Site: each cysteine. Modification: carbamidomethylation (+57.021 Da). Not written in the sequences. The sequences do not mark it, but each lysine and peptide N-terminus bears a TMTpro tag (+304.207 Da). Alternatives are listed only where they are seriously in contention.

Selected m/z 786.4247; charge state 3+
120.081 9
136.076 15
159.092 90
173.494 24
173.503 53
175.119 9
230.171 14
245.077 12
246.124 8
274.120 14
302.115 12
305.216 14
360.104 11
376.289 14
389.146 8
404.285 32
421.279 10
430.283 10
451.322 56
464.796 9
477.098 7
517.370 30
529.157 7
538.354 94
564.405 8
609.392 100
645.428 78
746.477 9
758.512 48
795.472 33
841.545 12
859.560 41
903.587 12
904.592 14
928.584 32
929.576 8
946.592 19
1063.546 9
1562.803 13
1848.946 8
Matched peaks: 451.322 y1 +K, 538.354 y2 +S, 609.392 y3 +A, 795.472 y4 +W, 404.285 b1 +V, 517.370 b2 +L, 645.428 b3 +Q, 758.512 b4 +L, 859.560 b5 +T, 946.592 b6 +S, 1562.803 b11, 841.545 b5-H2O, 928.584 b6-H2O, 376.289 a1, 245.077 int. DE, 246.124 int. SW-CO, 274.120 int. SW, 302.115 int. WD, 360.104 int. DED, 389.146 int. SWD, 159.092 immonium W, 305.216 cleaved tag
Leading candidate: VLQLTSWDEDAWASK
How sure: near certain, 99%
Mods: only the fixed ones; Elemental formula: C95[13C]14H167N21[15N]4O32; Error: -1.6 ppm; Explained intensity: 77%; Cleavages seen: 10 of 14; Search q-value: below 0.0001; From protein: Vinculin (Vcl, Q64727); Species: Mus musculus

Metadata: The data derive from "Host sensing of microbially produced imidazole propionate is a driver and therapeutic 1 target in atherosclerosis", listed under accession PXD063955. Species of origin: Mus musculus. Protease: trypsin. Instrument: Orbitrap Fusion; fragmentation: HCD.